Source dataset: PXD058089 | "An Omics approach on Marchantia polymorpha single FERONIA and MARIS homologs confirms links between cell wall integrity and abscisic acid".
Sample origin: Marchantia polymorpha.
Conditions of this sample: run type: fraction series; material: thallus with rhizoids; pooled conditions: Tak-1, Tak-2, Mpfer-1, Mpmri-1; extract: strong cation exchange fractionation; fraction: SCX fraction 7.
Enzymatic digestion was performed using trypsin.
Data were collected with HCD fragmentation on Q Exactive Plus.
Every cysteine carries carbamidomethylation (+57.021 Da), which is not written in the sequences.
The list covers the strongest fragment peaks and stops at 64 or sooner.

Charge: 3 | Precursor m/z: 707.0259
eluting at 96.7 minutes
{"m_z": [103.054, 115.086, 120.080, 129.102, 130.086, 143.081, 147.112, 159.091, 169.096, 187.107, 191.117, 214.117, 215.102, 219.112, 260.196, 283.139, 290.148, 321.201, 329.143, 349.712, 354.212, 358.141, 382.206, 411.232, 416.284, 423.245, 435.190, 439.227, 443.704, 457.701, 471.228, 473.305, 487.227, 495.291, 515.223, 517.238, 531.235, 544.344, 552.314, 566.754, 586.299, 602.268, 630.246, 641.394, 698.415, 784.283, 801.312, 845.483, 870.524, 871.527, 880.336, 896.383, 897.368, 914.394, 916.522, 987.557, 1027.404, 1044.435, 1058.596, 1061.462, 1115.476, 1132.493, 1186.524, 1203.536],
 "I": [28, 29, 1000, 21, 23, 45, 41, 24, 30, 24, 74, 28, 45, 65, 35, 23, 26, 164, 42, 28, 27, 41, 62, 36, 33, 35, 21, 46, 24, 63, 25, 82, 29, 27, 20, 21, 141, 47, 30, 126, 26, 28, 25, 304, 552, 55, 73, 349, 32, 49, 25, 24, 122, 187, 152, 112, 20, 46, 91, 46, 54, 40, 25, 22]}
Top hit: VDNWDGNLFAAAFGPAGGVLK (secure, 99%)
Molecular formula: C98H143N25O28
Mass error: +1.1 ppm
Share of listed intensity explained: 84%
Bonds covered: 17 of 20
Assigned peaks: 147.112 y1 +K, 260.196 y2 +L, 416.284 y4 +GV, 473.305 y5 +G, 544.344 y6 +A, 641.394 y7 +P, 321.201 y7++, 698.415 y8 +G, 349.712 y8++, 845.483 y9 +F, 423.245 y9++, 916.522 y10 +A, 987.557 y11 +A, 1058.596 y12 +A, 215.102 b2 +VD, 329.143 b3 +N, 515.223 b4 +W, 630.246 b5 +D, 801.312 b7 +GN, 914.394 b8 +L, 1061.462 b9 +F, 1132.493 b10 +A, 1203.536 b11 +A, 129.102 y1-H2O, 130.086 y1-NH3, 784.283 b7-NH3, 896.383 b8-H2O, 897.368 b8-NH3, 1044.435 b9-NH3, 1115.476 b10-NH3, 187.107 a2, 487.227 a4, 115.086 int AA-CO, 143.081 int AA, 169.096 int PA, 191.117 int FA-CO, 214.117 int AAA, 219.112 int FA, 283.139 int GPAG, 290.148 int FAA, 382.206 int PAGGV, 495.291 int PAGGVL, 120.080 imm F, 159.091 imm W